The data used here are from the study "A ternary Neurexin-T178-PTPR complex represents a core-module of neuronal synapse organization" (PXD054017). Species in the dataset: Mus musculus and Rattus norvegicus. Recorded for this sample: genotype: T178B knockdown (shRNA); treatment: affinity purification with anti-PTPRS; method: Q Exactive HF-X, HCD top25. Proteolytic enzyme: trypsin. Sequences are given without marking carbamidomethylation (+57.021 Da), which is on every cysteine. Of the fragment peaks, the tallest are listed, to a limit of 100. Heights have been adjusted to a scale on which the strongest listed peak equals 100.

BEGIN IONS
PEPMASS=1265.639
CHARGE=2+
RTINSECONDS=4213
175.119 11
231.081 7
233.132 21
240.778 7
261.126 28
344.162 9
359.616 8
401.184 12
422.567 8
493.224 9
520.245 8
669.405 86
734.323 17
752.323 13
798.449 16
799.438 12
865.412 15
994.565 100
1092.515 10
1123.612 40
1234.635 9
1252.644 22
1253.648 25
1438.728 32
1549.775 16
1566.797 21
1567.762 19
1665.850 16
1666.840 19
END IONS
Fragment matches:
  175.119 y1
  669.405 y6
  798.449 y7
  994.565 y9
  1123.612 y10
  1252.644 y11
  1438.728 y12
  1566.797 y13
  1665.850 y14
  261.126 b2
  520.245 b5
  752.323 b7
  865.412 b8
  1234.635 y11-18
  1549.775 y13-17
  401.184 b4-18
  734.323 b7-18
  233.132 a2
  1253.648 y11 13C
  1666.840 y14 13C
Rank 1: M[Oxidation]LSATTMIVQWEEPVEPNGLIR
Confidence: 99%
PTMs: oxidation on M1 | Chemical formula: C111H180N28O35S2 | Theoretical neutral mass: 2529.2607 Da | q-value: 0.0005 | Measured neutral mass: 2529.263 Da